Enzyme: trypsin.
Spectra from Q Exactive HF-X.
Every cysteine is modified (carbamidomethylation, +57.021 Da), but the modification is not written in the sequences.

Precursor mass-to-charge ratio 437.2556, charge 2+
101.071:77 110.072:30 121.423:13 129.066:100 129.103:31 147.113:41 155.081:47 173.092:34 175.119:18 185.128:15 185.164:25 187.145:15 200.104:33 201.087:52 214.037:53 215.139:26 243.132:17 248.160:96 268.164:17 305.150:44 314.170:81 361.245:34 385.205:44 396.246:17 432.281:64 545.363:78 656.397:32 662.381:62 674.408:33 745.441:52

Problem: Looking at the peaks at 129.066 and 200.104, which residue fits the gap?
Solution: The spacing of 71.038 matches alanine (A), whose residue mass is 71.037.

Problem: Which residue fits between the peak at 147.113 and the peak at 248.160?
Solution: The distance between the peaks is 101.047, which fits the residue mass of threonine (T), 101.048.

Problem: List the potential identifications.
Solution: GAAELALTK, 0.99

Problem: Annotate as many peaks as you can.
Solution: y1 147.113; y2 248.160; y3 361.245; y4 432.281; y5 545.363; y6 674.408; y7 745.441; b2 129.066; b3 200.104; y1-H2O 129.103; y6-H2O 656.397; a2 101.071; internal AE-CO 173.092; internal LA 185.128; internal LT-CO 187.145; internal AE 201.087; internal LT 215.139; internal EL 243.132; internal AEL 314.170; internal AAEL 385.205

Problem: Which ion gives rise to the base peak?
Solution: Ion b2 is the peak at m/z 129.066: the first 2 residues (GA), charge 1+.

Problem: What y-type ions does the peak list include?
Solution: y1, y2, y3, y4, y5, y6 and y7.

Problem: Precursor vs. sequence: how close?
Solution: Referenced to the computed m/z of 437.2556, the error is -0.1 ppm.